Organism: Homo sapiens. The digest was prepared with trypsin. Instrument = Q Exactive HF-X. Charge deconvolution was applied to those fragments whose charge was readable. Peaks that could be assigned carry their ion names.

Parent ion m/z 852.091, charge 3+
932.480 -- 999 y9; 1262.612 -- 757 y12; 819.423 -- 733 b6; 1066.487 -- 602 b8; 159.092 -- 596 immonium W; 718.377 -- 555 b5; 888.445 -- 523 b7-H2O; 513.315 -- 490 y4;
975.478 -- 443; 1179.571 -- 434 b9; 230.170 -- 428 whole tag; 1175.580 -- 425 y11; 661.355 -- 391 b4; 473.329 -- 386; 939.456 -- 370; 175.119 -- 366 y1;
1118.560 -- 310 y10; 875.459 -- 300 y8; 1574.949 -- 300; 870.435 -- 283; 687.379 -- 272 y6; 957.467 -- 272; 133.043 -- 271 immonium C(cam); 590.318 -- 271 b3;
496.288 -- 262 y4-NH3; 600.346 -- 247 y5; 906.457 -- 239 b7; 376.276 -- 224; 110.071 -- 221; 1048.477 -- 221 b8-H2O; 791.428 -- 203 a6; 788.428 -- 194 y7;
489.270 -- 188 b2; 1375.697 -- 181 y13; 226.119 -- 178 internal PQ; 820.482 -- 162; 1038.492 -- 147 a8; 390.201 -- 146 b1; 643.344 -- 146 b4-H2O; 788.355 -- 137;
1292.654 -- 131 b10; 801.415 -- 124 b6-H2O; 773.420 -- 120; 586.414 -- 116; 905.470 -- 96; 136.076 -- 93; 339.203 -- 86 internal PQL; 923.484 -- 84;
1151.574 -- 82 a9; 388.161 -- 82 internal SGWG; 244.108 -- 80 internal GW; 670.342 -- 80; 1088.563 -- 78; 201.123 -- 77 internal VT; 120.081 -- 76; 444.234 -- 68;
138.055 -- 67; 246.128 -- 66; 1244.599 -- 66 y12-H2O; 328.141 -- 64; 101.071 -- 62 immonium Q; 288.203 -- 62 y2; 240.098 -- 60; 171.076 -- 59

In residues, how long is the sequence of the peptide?
Number of residues: 22.

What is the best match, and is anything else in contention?
[TMT6plex]-C[Carbamidomethyl]VTAGTSC[Carbamidomethyl]LISGWGSTSSPQLR (almost certain)

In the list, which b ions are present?
b1, b2, b3, b4, b5, b6, b7, b8, b9 and b10.

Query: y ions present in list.
y1, y2, y4, y5, y6, y7, y8, y9, y10, y11, y12 and y13.